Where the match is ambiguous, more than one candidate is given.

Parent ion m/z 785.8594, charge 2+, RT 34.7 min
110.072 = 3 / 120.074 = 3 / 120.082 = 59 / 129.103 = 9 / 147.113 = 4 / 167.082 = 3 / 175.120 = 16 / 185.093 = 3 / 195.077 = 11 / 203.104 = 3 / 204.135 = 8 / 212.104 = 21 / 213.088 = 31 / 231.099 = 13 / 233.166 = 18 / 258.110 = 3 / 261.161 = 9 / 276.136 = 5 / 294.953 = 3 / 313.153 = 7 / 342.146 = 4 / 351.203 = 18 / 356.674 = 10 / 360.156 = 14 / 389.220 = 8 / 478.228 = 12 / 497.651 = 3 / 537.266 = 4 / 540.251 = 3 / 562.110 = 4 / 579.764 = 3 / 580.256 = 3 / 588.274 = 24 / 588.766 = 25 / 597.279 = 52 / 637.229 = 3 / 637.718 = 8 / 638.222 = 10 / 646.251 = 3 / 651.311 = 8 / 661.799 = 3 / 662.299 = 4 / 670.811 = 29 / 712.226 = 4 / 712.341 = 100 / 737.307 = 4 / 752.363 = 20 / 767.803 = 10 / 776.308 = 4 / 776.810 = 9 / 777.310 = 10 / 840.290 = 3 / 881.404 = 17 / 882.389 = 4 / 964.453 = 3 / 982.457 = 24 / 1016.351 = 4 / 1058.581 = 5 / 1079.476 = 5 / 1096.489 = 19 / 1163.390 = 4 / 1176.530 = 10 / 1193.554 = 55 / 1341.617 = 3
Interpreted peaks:
y1+	147.11
y2+	204.14
y3+	351.20
y5+	537.27
y6+	651.31
y7+	752.36
y8+	881.40
y9+	982.46
y10+	1096.49
y11+	1193.55
y11++	597.28
y12++	670.81
b2+	231.10
y1-H2O+	129.10
y10-NH3+	1079.48
y11-NH3+	1176.53
y11-H2O++	588.27
y11-NH3++	588.77
y12-H2O++	661.80
y12-NH3++	662.30
b2-H2O+	213.09
b3-H2O+	360.16
a2+	203.10
internal PN	212.10
internal PNT	313.15
immonium F	120.08
Best hit: ETFPNTETNGEFGK, 0.99
PTMs: none | Molecular formula: C68H99N17O26 | Calculated mass: 1569.6947 Da | Precursor error: +6.1 ppm | Bonds covered: 11 of 13 | Protein's organism: Homo sapiens | Residues the ladder does not order: E1-T2, G10-E11

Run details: The sample was sourced from Homo sapiens. Method used for fragmentation: HCD.